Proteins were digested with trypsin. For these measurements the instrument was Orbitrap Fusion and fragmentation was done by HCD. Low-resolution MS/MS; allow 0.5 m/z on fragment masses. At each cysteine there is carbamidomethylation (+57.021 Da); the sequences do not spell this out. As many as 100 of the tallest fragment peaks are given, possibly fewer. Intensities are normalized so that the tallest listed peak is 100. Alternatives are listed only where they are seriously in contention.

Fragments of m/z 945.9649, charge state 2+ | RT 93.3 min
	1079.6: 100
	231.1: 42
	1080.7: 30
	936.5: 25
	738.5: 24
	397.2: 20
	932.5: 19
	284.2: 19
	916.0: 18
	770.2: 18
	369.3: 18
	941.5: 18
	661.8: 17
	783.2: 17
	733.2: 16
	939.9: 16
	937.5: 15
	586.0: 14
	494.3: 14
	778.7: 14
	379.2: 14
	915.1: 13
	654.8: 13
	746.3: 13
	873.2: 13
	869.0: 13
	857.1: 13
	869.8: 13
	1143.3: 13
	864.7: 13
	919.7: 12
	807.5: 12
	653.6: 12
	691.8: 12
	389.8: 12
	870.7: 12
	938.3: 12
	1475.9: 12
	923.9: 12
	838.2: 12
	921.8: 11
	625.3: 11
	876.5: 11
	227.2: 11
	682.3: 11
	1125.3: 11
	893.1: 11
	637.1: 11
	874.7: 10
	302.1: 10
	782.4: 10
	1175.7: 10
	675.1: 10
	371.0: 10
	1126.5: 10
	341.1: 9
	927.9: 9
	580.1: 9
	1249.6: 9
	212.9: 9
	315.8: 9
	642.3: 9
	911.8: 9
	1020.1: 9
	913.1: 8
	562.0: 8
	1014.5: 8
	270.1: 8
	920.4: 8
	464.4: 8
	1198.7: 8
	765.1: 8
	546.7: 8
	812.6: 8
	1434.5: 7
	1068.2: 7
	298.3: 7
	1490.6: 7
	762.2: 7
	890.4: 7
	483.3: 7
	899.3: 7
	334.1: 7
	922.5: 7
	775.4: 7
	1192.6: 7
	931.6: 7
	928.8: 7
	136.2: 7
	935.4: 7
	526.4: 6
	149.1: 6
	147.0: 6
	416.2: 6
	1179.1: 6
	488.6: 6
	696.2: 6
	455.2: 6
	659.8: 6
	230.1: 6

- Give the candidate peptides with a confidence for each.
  {"TEANPEGLPIEVFDGFR": 0.99}

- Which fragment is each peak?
  b2 (231.1), b3-H2O (284.2), b3 (302.1), y3 (379.2), b4 (416.2), y4 (494.3), b6-NH3 (625.3), b6 (642.3), b7-NH3 (682.3), y13++ (738.5), b8 (812.6), y9 (1079.6), y9 isotope (1080.7), y10-NH3 (1175.7), y10 (1192.6), y11 (1249.6), y13 (1475.9)

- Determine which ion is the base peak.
  It is y9 at m/z 1079.6: the last 9 residues (PIEVFDGFR), charge 1+.